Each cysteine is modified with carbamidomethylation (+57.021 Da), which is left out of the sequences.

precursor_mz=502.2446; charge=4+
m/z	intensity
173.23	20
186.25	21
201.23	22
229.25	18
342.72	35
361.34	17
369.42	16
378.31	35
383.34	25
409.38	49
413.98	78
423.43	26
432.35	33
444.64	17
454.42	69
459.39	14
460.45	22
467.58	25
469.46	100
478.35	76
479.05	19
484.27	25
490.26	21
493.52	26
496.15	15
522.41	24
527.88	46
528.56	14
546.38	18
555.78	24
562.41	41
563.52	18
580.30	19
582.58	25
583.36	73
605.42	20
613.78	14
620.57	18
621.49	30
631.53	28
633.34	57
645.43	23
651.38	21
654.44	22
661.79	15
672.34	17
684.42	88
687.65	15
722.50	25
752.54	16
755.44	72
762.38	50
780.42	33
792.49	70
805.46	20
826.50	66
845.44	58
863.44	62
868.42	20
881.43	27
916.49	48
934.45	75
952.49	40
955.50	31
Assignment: EALHEAETAVEAATEAHAR
Confidence: 99%
Modifications: none; Formula: C83H132N26O32; Calculated monoisotopic mass: 2004.9501 Da; Error: -0.4 ppm; Share of listed intensity explained: 51%; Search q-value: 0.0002
Identified fragments: 684.42 = y6, 413.98 = y8^2, 478.35 = y9^2, 583.36 = y5, 755.44 = y7, 454.42 = y4, 826.50 = y8, 863.44 = b8-H2O, 633.34 = b6-H2O, 762.38 = b7-H2O, 916.49 = b18^2, 527.88 = y10^2, 952.49 = b9, 378.31 = y7^2, 342.72 = y6^2, 780.42 = b7, 955.50 = y9, 881.43 = b8, 383.34 = y3, 201.23 = b2, 651.38 = b6, 173.23 = a2, 580.30 = b5, 661.79 = b13^2, 613.78 = y12^2

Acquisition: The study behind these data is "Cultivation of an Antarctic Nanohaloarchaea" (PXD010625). Sample conditions: run type: fraction series; organism: Candidatus Nanohaloarchaeum antarcticus with Halorubrum lacusprofundi (enrichment co-culture); material: cells (whole cell protein extract); extract: SDS-PAGE gel slice, in-gel trypsin digest; fraction: gel slice 52-95 kDa. The digestion used trypsin. Measurements were performed with Orbitrap Fusion Lumos as the instrument. Fragments were measured at unit resolution, so match them within 0.5 m/z.